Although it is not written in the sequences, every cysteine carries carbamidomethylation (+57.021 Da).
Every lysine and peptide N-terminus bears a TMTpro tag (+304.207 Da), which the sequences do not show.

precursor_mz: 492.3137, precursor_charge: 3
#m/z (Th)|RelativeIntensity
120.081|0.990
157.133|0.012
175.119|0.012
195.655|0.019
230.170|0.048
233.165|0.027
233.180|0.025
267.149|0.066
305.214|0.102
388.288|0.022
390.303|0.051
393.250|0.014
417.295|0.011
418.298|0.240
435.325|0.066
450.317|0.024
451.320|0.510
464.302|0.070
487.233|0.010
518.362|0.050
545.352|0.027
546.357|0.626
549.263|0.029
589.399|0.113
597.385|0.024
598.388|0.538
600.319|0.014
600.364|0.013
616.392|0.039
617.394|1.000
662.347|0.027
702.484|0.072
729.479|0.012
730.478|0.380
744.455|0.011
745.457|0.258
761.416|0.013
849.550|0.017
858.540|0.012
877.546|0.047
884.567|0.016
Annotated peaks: 120.081 Imm-F, 305.214 tag ion, 390.303 a1+, 418.298 b1+, 451.320 y1+, 518.362 a2+, 546.357 b2+, 589.399 a3+, 598.388 y2+, 600.364 b3-NH3+, 617.394 b3+, 702.484 a4+, 730.478 b4+, 745.457 y3+, 849.550 a5+, 858.540 y4+, 877.546 b5+
Assignment: LQALFFK (confident, 99%)
Precursor mass error: -0.8 ppm; Bond coverage: 6 of 6; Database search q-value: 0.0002; Measured neutral mass: 1473.919 Da

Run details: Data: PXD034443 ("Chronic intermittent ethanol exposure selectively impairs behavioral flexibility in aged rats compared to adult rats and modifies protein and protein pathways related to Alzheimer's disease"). The sample comes from Rattus norvegicus. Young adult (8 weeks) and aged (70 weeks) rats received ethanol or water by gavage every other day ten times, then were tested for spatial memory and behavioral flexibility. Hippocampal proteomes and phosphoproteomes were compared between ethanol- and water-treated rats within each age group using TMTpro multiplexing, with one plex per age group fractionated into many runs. Conditions of this sample: material: hippocampus; time: young adult (8 weeks old at start); tmt mix: ethanol gavage and water gavage rats; fraction: 6. Proteolytic enzyme: trypsin. The instrument was Q Exactive HF.